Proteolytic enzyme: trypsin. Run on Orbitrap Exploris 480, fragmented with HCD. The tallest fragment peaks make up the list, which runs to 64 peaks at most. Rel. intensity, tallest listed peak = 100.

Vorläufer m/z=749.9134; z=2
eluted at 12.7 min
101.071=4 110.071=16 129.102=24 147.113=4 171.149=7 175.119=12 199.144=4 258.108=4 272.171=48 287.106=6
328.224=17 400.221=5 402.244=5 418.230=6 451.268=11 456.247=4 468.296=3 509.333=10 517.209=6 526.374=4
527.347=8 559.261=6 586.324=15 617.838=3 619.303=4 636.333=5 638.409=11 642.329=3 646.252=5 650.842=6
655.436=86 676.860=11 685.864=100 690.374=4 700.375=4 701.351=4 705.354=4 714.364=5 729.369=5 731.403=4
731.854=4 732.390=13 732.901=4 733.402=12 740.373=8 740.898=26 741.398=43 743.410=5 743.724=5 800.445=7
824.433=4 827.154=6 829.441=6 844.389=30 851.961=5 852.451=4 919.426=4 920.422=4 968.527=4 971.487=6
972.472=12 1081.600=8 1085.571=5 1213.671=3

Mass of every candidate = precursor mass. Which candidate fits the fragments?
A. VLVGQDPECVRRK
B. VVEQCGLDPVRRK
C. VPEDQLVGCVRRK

(B)
The number of matched b and y ions is 3 for A, 11 for B and 3 for C.

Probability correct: 99%
Identified fragments: 655.436 -> y5 | 741.398 -> precursor-NH3^2+ | 844.389 -> b8 | 740.898 -> precursor-H2O^2+ | 129.102 -> y1-H2O | 586.324 -> y10^2+ | 676.860 -> b12^2+ | 638.409 -> y5-NH3 | 509.333 -> int. PVRR | 171.149 -> a2 | 650.842 -> y11^2+ | 559.261 -> b5 | 729.369 -> b7 | 700.375 -> y12^2+ | 199.144 -> b2 | 456.247 -> b4 | 101.071 -> Q immonium | 147.113 -> y1 | 642.329 -> y11-NH3^2+